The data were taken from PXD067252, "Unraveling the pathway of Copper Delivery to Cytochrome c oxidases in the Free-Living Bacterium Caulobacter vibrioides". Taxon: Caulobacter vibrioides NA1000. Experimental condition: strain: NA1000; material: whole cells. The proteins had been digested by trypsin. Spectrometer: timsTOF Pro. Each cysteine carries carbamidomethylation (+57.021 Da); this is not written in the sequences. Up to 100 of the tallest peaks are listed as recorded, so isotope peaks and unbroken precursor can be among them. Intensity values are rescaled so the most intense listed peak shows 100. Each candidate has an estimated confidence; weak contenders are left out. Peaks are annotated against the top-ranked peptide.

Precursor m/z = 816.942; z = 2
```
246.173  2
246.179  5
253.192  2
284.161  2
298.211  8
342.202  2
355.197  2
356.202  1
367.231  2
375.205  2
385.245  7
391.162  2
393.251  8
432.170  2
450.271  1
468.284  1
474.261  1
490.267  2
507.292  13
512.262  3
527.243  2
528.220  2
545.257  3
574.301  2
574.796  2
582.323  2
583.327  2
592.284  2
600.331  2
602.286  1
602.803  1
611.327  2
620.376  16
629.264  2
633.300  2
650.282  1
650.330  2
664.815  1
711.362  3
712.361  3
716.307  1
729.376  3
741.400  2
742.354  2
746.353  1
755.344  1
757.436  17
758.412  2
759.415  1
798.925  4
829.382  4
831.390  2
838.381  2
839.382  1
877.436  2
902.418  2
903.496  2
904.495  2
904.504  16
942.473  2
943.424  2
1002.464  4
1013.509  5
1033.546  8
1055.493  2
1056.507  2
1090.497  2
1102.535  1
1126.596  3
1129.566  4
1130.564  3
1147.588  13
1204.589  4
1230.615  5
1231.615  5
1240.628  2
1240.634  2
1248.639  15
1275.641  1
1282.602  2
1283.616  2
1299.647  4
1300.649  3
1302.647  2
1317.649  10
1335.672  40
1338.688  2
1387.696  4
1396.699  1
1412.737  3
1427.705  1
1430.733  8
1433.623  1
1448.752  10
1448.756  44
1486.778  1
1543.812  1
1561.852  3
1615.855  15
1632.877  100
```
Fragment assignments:
* 246.179 = y2
* 298.211 = b3
* 367.231 = b4-H2O
* 375.205 = internal LNF
* 385.245 = b4
* 391.162 = internal NEF
* 393.251 = y3
* 432.170 = internal STNE
* 468.284 = b5-H2O
* 490.267 = y4-NH3
* 507.292 = y4
* 512.262 = internal FHLN
* 528.220 = internal NEFH
* 574.301 = y9^2
* 582.323 = b6-H2O
* 600.331 = b6
* 620.376 = y5
* 711.362 = b7-H2O
* 712.361 = b7-H2O+i
* 729.376 = b7
* 757.436 = y6
* 904.504 = y7
* 1013.509 = b9
* 1033.546 = y8
* 1126.596 = b10
* 1129.566 = y9-H2O
* 1130.564 = y9-H2O+i
* 1147.588 = y9
* 1230.615 = y10-H2O
* 1231.615 = y10-NH3
* 1240.634 = b11
* 1248.639 = y10
* 1317.649 = y11-H2O
* 1335.672 = y11
* 1387.696 = b12
* 1430.733 = y12-H2O
* 1448.752 = y12
* 1486.778 = b13
* 1543.812 = y13-H2O
* 1561.852 = y13
* 1632.877 = precursor
Match: AILSTNEFHLNFVK
Posterior probability: 0.99
Modifications: none
Chemical formula: C76H117N19O21
Calculated monoisotopic mass: 1631.8671 Da
Explained intensity: 68%
Bonds covered: 13 of 13
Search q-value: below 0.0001
Taxon: Caulobacter vibrioides
Observed mass: 1631.869 Da
Residues the ladder does not order: none